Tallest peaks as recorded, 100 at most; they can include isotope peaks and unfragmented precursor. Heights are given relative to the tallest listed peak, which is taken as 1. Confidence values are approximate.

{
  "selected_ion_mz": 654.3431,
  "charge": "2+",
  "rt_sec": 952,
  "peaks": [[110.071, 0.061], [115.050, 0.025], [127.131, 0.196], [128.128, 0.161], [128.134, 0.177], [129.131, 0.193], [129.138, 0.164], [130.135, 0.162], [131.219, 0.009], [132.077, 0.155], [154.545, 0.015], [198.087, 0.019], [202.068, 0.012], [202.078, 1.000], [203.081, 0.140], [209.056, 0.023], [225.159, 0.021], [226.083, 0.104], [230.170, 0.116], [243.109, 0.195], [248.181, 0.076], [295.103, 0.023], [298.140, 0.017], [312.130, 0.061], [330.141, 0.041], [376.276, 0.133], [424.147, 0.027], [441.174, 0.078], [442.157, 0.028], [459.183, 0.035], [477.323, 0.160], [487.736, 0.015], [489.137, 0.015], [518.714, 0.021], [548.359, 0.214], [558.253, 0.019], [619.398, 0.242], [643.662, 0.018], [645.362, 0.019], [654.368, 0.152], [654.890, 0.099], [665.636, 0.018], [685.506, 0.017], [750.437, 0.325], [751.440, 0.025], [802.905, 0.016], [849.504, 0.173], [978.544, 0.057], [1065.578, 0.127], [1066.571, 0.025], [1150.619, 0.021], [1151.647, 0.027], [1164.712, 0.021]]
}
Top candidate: NQSEVMAATK(+229.16)
Posterior probability: 99%
PTMs: a TMT 6/10/11-plex tag on K10 | Theoretical neutral mass: 1306.6754 Da | Matched intensity: 60% | Backbone bonds with an ion: 8 of 9 | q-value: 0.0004 | Precursor neutral mass: 1306.672 Da
Annotated peaks: 376.276: y1+ +K(+229.16) | 477.323: y2+ +T | 548.359: y3+ +A | 619.398: y4+ +A | 750.437: y5+ +M | 849.504: y6+ +V | 978.544: y7+ +E | 1065.578: y8+ +S | 243.109: b2+ +NQ | 330.141: b3+ +S | 459.183: b4+ +E | 558.253: b5+ +V | 226.083: b2-NH3+ | 312.130: b3-H2O+ | 441.174: b4-H2O+ | 442.157: b4-NH3+ | 230.170: tag ion | 127.131: tag reporter | 128.128: tag reporter | 128.134: tag reporter | 129.131: tag reporter | 129.138: tag reporter | 130.135: tag reporter | 751.440: y5+ isotope

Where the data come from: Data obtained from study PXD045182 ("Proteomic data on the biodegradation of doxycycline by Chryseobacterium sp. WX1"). Sample source (organism): Chryseobacterium sp. P567. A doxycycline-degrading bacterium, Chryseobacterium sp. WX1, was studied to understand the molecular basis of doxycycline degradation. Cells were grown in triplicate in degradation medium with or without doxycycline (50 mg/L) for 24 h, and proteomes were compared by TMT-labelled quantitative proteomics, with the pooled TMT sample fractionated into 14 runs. Recorded for this sample: strain: WX1; material: cells; time: 24 h; medium: doxycycline degradation medium. The digest was prepared with trypsin. Spectra were acquired by HCD fragmentation; the instrument was Orbitrap Exploris 480.